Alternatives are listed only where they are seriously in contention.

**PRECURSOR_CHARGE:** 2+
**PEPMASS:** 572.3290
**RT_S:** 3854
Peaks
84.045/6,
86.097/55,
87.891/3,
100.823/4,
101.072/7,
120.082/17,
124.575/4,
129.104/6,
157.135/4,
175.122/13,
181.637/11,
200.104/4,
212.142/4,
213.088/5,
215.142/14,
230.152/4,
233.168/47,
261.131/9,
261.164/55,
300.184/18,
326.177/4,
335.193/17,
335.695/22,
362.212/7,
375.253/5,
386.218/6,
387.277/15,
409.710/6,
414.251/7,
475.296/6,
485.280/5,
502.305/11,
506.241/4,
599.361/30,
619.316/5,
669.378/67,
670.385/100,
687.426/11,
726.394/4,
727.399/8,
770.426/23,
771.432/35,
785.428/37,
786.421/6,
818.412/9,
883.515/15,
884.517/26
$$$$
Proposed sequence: LFITPSAPAAR
Probability: 99%
Molecular formula: C53H86N14O14
Calculated mass: 1142.6448 Da
Precursor mass error: -1.2 ppm
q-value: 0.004
Specificity: one end was not made by the enzyme
Stretches of unproven order: L1-F2, P5-A7, P8-A10
Peak identities: 86.097 [imm L/I]; 120.082 [imm F]; 175.122 [y1]; 215.142 [internal IT]; 233.168 [a2]; 261.164 [b2]; 335.193 [y7^2]; 362.212 [internal FIT]; 414.251 [y4]; 475.296 [b4]; 669.378 [y7]; 770.426 [y8]; 883.515 [y9]

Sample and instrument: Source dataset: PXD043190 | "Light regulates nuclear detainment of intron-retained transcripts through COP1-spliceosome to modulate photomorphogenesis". The sample derives from Arabidopsis thaliana. The proteins underwent trypsin digestion. Acquisition: HCD on Orbitrap Fusion.